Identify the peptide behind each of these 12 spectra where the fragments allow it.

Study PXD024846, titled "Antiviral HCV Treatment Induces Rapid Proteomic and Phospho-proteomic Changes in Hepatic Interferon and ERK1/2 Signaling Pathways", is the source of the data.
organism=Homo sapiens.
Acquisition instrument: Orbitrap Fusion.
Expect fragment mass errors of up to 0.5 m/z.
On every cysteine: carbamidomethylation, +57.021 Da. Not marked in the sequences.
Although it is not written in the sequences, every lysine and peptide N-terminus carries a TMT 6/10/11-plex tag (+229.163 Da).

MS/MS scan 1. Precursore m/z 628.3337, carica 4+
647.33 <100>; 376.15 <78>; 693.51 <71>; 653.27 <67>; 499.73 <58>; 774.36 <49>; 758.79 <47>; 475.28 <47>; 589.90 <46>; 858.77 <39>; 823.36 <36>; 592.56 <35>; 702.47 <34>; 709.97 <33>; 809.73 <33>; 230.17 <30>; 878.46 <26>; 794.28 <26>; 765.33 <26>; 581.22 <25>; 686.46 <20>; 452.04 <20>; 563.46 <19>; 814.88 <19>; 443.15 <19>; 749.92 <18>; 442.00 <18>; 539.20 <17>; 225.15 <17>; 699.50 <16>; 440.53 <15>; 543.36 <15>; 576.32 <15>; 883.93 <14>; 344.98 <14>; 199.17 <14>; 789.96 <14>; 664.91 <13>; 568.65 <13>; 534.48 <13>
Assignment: DKNS(+79.97)IYSGLEAFGDVK
Est. probability: 90%
Alternative assignments: DKNSIYS(+79.97)GLEAFGDVK [5%]
The doubt is over which residue is modified.
Theoretical neutral mass: 2509.3074 Da | Bonds covered: 7 of 15
Matched peaks for the first candidate: 647.33 y4, 376.15 y1, 693.51 b8-H2O++, 653.27 b8-H3PO4++, 499.73 b5-H3PO4++, 774.36 b10-H3PO4++, 758.79 b9++, 475.28 y2, 858.77 b11++, 823.36 b10++, 702.47 b2 or b8++, 709.97 b9-H3PO4++, 809.73 b11-H3PO4++, 794.28 y5, 581.22 b6-H3PO4++, 443.15 b4-H3PO4++, 749.92 b9-H2O++, 344.98 b1

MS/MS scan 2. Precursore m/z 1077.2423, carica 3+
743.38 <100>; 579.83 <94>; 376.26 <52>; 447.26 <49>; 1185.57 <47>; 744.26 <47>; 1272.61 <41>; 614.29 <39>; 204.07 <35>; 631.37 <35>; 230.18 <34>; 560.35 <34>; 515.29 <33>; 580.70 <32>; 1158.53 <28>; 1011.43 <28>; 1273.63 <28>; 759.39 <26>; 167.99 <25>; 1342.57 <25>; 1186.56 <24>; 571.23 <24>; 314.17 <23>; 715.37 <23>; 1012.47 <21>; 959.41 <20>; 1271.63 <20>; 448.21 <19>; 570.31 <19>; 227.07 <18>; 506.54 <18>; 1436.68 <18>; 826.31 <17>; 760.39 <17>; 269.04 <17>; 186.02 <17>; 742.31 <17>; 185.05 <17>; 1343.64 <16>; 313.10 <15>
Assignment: VSVVEPGNFIAATSLYS(+79.97)PESIQAIAK
Est. probability: 45%
Alternative assignments: VSVVEPGNFIAATS(+79.97)LYSPESIQAIAK [40%]; VSVVEPGNFIAAT(+79.97)SLYSPESIQAIAK [15%]
The doubt is over which residue is modified.
Matched peaks for the first candidate: 743.38 b5, 579.83 b9++, 376.26 y1, 447.26 y2, 1185.57 y9, 744.26 b5 isotope, 614.29 b4, 631.37 y4, 560.35 y3, 515.29 b3, 1158.53 b9, 1011.43 b8, 759.39 y5, 1342.57 b11, 1186.56 y9 isotope, 715.37 a5, 1012.47 b8 isotope, 959.41 y7, 1271.63 b10, 448.21 y2 isotope, 742.31 y5-NH3, 1343.64 b11 isotope

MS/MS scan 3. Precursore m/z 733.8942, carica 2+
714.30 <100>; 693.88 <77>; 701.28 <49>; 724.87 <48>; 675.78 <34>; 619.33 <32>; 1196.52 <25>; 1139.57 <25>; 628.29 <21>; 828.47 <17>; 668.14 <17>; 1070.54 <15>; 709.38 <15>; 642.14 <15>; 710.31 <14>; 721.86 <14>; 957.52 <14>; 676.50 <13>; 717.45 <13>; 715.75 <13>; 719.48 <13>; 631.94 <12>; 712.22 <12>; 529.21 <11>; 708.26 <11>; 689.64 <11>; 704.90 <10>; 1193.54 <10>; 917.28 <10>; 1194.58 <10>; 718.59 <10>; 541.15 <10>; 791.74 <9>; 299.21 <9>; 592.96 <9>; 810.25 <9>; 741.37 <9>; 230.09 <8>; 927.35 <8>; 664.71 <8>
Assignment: no confident match

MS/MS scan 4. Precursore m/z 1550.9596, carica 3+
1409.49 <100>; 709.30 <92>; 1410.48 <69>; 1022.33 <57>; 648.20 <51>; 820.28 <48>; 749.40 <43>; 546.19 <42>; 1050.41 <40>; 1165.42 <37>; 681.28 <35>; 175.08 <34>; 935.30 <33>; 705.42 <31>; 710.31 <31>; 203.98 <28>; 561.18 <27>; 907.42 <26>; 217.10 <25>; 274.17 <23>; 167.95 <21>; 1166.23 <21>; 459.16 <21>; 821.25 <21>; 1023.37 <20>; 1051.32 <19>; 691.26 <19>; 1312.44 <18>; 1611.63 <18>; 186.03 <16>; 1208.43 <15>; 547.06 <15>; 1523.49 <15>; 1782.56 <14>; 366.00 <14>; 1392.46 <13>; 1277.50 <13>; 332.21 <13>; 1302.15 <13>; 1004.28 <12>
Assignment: TQSYPTDWSDDESNNPFSSTDANGDS(+79.97)NPFDDDATSGTEVR
Est. probability: 20%
Alternative assignments: TQSYPTDWSDDESNNPFSS(+79.97)TDANGDSNPFDDDATSGTEVR [20%]; TQSYPTDWSDDESNNPFS(+79.97)STDANGDSNPFDDDATSGTEVR [20%]; TQSYPTDWSDDES(+79.97)NNPFSSTDANGDSNPFDDDATSGTEVR [15%]; something unlisted [25%]
The doubt is over which residue is modified.
Matched peaks for the first candidate: 1409.49 y13, 709.30 b4, 1022.33 b7, 648.20 y6, 820.28 y8, 749.40 y7, 546.19 b3, 1050.41 y10, 1165.42 y11, 681.28 a4, 175.08 y1, 935.30 y9, 705.42 y13++, 710.31 b4 isotope, 561.18 y5, 907.42 b6, 274.17 y2, 1166.23 y11 isotope, 459.16 b2, 821.25 y8 isotope, 1023.37 b7 isotope, 1051.32 y10 isotope, 691.26 b4-H2O, 1312.44 y12, 1208.43 b8, 547.06 b3 isotope, 1523.49 y14, 1392.46 y13-NH3 or b10-H2O, 1277.50 b9-H2O, 1004.28 b7-H2O

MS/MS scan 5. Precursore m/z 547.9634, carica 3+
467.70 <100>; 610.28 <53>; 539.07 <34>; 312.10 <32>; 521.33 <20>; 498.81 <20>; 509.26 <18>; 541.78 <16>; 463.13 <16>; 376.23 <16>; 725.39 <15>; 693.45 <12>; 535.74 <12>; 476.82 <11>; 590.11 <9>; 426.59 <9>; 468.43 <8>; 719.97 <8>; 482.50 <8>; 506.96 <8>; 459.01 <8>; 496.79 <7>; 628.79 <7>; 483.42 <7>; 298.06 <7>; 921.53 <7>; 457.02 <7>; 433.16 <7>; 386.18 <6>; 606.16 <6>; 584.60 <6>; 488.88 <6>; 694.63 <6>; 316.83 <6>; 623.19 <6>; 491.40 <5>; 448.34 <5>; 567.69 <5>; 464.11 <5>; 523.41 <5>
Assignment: RPS(+79.97)APVDFSK
Est. probability: 99%
Theoretical neutral mass: 1640.8693 Da | Bonds covered: 7 of 9
Matched peaks: 467.70 b7-H3PO4++, 610.28 y3, 312.10 b4-H3PO4++, 463.13 y2, 376.23 y1, 725.39 y4, 590.11 b8++, 496.79 y7++, 628.79 y9++, 921.53 y6, 386.18 b1, 464.11 y2 isotope

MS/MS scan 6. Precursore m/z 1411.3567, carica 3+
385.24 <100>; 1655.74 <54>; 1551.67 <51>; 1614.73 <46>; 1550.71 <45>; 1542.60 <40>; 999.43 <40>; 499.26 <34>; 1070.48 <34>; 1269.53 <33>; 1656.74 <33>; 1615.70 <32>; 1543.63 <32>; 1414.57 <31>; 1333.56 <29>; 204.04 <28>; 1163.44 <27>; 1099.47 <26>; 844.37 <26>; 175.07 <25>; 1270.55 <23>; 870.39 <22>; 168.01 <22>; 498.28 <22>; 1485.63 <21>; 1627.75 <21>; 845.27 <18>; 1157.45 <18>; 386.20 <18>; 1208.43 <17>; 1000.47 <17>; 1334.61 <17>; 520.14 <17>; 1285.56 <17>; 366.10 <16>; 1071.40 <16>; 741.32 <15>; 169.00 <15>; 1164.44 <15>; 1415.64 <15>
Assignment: not identified

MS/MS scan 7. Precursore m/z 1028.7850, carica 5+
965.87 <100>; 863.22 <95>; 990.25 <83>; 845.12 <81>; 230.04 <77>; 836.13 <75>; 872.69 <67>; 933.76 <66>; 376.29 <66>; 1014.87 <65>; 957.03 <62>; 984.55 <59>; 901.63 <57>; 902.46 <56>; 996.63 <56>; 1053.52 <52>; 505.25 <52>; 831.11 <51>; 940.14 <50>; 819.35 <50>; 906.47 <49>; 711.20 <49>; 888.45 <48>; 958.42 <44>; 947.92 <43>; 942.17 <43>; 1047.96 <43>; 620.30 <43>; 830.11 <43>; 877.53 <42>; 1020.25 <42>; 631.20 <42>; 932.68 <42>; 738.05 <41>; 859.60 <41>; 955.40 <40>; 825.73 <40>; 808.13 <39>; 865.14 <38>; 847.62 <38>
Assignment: no confident match

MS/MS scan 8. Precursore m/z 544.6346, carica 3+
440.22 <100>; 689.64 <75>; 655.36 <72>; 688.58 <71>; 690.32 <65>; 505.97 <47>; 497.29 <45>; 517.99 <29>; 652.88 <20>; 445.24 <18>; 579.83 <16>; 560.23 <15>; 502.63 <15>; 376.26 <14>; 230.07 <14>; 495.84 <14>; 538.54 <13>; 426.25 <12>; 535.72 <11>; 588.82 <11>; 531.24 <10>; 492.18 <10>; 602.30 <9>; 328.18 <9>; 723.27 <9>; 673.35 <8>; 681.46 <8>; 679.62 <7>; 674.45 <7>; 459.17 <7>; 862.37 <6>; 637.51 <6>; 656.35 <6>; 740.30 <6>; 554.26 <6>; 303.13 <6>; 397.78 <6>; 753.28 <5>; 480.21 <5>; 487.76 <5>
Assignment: TQTYRPLS(+79.97)K
Est. probability: 99%
Theoretical neutral mass: 1630.8850 Da | Bonds covered: 5 of 8
Matched peaks: 440.22 b5++, 445.24 y2-H3PO4, 579.83 b8-H3PO4++, 560.23 b3, 376.26 y1, 602.30 y8-H3PO4++, 328.18 y4-H3PO4++, 723.27 b4, 459.17 b2, 862.37 b5-NH3, 303.13 a1, 753.28 y4, 487.76 y6-H3PO4++

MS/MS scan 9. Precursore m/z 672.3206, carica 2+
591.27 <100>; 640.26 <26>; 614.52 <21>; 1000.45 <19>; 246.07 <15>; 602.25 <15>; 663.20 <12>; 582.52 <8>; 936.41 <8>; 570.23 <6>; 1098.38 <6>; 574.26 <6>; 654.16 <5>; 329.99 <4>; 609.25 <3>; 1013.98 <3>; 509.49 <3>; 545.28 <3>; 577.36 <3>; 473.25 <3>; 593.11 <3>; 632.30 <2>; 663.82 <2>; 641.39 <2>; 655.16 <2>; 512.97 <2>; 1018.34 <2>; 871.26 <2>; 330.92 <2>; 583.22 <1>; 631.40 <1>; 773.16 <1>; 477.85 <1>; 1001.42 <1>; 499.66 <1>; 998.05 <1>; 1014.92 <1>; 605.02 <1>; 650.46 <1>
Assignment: SRPVS(+79.97)M(+15.99)DAR
Est. probability: 99%
Theoretical neutral mass: 1342.6267 Da | Bonds covered: 3 of 8
Matched peaks: 1000.45 b7-H3PO4, 246.07 y2, 663.20 precursor-H2O++, 570.23 b3, 1098.38 b7, 577.36 y5-H3PO4, 473.25 b2, 1001.42 b7-H3PO4 isotope

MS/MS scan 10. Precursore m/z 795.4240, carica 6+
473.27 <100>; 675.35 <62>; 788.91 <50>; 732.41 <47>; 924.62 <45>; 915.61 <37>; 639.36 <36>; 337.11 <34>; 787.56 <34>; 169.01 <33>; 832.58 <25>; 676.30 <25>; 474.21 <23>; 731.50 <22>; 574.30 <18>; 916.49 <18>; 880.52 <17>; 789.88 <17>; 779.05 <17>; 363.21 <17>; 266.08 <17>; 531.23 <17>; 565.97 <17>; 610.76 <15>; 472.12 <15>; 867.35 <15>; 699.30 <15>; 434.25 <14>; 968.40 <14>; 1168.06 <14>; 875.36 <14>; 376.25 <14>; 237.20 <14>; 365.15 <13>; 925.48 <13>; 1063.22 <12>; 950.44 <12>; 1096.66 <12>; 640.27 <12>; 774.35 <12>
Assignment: unidentified

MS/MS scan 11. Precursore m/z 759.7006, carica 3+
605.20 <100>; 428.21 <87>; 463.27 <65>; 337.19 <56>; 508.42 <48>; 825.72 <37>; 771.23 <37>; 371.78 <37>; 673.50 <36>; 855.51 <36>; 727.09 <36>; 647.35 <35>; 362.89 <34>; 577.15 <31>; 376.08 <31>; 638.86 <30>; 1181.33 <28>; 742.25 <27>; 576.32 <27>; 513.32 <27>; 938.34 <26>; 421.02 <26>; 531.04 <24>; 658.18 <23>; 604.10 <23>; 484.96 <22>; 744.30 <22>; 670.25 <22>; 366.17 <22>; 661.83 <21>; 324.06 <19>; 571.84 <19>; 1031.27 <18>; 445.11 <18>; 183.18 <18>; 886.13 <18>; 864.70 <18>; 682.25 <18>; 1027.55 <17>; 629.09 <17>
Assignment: DM(+15.99)LPS(+79.97)PEQTLS(+79.97)PLSK
Est. probability: 95%
Theoretical neutral mass: 2276.0818 Da | Bonds covered: 6 of 14
Matched peaks: 605.20 b3, 428.21 y6-H3PO4++, 463.27 y2, 337.19 y4++, 771.23 b5-H3PO4, 371.78 y5-H3PO4++, 673.50 y4, 855.51 y6-H3PO4, 727.09 precursor-H3PO4+++, 577.15 a3, 376.08 y1, 742.25 y5-H3PO4, 576.32 y3, 938.34 a6, 421.02 y5++, 670.25 b10-H3PO4++, 445.11 y2-H2O

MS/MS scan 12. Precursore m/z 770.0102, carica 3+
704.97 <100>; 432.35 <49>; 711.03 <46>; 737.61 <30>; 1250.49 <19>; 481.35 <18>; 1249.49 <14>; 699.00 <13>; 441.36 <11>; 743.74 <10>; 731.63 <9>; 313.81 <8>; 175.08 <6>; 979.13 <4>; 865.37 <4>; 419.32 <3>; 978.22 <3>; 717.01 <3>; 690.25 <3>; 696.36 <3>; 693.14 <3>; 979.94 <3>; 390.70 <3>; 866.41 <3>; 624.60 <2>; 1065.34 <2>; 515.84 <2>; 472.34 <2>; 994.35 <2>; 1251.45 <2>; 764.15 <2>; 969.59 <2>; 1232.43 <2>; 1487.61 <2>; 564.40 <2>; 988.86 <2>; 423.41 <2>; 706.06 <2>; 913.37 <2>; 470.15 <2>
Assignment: GNS(+79.97)RPGT(+79.97)PSAEGGSTSSTLR
Est. probability: 65%
Alternative assignments: GNS(+79.97)RPGTPS(+79.97)AEGGSTSSTLR [15%]; something unlisted [20%]
The doubt is over which residue is modified.
Matched peaks for the first candidate: 737.61 precursor-H3PO4+++, 481.35 b7-H3PO4++, 1249.49 y13, 743.74 y16-H3PO4++, 313.81 b4-H3PO4++, 175.08 y1, 865.37 y9, 696.36 a4, 390.70 b6-H3PO4++, 866.41 y9 isotope, 1065.34 y11, 994.35 y10, 764.15 precursor-H2O+++, 1232.43 y13-NH3, 1487.61 y15, 470.15 b3-H3PO4